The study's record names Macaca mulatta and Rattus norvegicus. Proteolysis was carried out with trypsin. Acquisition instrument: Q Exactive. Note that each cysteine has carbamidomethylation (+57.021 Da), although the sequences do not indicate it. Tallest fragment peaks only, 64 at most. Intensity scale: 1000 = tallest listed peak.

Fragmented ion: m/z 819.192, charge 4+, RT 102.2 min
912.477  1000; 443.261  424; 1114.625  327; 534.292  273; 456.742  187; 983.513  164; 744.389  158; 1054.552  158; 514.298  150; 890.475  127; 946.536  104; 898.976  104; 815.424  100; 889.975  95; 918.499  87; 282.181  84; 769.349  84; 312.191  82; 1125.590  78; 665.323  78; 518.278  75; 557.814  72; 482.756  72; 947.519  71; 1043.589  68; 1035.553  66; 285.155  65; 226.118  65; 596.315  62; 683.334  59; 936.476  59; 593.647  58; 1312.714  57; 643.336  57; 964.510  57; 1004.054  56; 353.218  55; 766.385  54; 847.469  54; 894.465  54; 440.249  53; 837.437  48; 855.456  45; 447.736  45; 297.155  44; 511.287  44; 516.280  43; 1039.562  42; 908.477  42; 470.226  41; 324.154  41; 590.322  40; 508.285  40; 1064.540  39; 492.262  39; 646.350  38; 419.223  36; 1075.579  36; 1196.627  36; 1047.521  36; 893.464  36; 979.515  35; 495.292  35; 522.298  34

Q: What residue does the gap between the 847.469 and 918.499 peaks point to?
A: The interval measures 71.030 and matches alanine (A), residue mass 71.037.

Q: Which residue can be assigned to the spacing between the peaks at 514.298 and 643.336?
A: The residue matching the gap of 129.038 is glutamate (E), residue mass 129.043.

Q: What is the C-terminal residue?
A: Lysine (K).

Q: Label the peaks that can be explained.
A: 226.118 (PQ internal); 282.181 (PLA internal); 285.155 (AAAA internal); 297.155 (APQ internal); 353.218 (PLAA internal); 443.261 (y4); 447.736 (y9-H2O^2); 456.742 (y9^2); 470.226 (PATEA internal); 492.262 (y10^2); 495.292 (PLAAAA internal); 508.285 (b11^2); 514.298 (y5); 557.814 (b12^2); 643.336 (y6); 744.389 (y7); 815.424 (y8); 847.469 (b9); 855.456 (b19^2); 889.975 (b20-H2O^2); 890.475 (b20-NH3^2); 894.465 (y9-H2O); 898.976 (b20^2); 912.477 (y9); 918.499 (b10); 947.519 (b21^2); 983.513 (y10); 1004.054 (b22^2); 1039.562 (b23^2); 1054.552 (y11); 1114.625 (b12); 1125.590 (y12); 1196.627 (y13); 1312.714 (b14)

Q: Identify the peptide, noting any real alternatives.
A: APPASKPTPAPVPTPTGAASPLAAAAAPATEAPQAK [very strong]

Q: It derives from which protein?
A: Neural cell adhesion molecule 1 (NCAM1, A0A1D5R867, Macaca mulatta), residues 940 to 975.